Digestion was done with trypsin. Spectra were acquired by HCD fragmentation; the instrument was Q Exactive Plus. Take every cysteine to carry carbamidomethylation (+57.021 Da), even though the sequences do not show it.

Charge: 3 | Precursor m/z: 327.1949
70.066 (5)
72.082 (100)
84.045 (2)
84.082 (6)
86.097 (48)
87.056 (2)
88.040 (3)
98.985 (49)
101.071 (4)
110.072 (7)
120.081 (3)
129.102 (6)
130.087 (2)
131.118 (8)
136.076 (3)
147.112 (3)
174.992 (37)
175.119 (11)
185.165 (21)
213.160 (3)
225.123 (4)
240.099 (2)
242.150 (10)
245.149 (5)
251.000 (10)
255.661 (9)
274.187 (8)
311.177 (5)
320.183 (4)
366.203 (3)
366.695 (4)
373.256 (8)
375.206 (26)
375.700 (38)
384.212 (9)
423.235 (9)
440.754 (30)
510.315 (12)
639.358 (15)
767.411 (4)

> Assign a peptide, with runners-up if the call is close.
VLQEHVVR
Assignment confidence: 0.99

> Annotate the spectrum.
175.12 [y1 +R] | 274.19 [y2 +V] | 373.26 [y3 +V] | 510.32 [y4 +H] | 255.66 [y4^2] | 639.36 [y5 +E] | 320.18 [y5^2] | 767.41 [y6 +Q] | 384.21 [y6^2] | 440.75 [y7^2 +L] | 213.16 [b2 +VL] | 311.18 [y5-18^2] | 375.21 [y6-18^2] | 375.70 [y6-17^2] | 185.17 [a2] | 242.15 [internal LQ] | 72.08 [imm. V] | 84.05 [imm. E-18] | 86.10 [imm. L/I] | 101.07 [imm. Q] | 110.07 [imm. H]